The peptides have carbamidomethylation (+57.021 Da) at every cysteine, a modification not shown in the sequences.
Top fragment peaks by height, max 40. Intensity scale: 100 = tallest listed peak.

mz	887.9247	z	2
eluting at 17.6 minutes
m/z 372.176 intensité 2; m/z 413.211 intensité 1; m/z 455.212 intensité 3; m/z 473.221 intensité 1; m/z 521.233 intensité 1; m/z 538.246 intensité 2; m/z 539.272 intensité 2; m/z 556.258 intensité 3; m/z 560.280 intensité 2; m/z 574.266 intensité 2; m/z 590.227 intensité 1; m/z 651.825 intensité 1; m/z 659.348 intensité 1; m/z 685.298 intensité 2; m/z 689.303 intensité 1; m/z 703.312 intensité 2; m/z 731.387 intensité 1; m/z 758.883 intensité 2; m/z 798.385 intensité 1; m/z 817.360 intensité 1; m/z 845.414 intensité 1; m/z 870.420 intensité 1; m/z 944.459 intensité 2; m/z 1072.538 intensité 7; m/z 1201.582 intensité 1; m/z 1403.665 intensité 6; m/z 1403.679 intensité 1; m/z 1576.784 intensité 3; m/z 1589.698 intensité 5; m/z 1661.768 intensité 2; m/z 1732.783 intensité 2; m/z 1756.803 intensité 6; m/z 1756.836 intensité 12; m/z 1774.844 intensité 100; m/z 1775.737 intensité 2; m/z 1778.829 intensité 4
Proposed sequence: EEITTEGGLDAVFHEK (confidence 99%)
Molecular formula: C77H119N19O29; Monoisotopic mass: 1773.8421 Da; Share of listed intensity explained: 72%; Backbone bonds with an ion: 10 of 15; Source protein: Pyridoxine 5'-phosphate synthase (pdxJ, B2URE7); Residues the ladder does not order: D10-A11, H14-K16
Annotated peaks: 372.176 (b3); 413.211 (y3); 455.212 (b4-H2O); 473.221 (b4); 556.258 (b5-H2O); 560.280 (y4); 574.266 (b5); 651.825 (y12++); 659.348 (y5); 685.298 (b6-H2O); 703.312 (b6); 758.883 (y14++); 817.360 (b8); 845.414 (y7); 1072.538 (y10); 1201.582 (y11); 1403.679 (y13); 1774.844 (p)

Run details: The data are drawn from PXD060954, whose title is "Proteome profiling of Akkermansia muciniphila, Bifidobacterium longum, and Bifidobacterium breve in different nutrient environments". Material from Akkermansia muciniphila ATCC BAA-835 was analysed. Conditions of this sample: strain: ATCC BAA-835; treatment: monoculture; medium: BHI base medium; material: cell pellet; time: 24 h. The enzyme used for digestion was trypsin. Analysis was carried out on timsTOF Pro.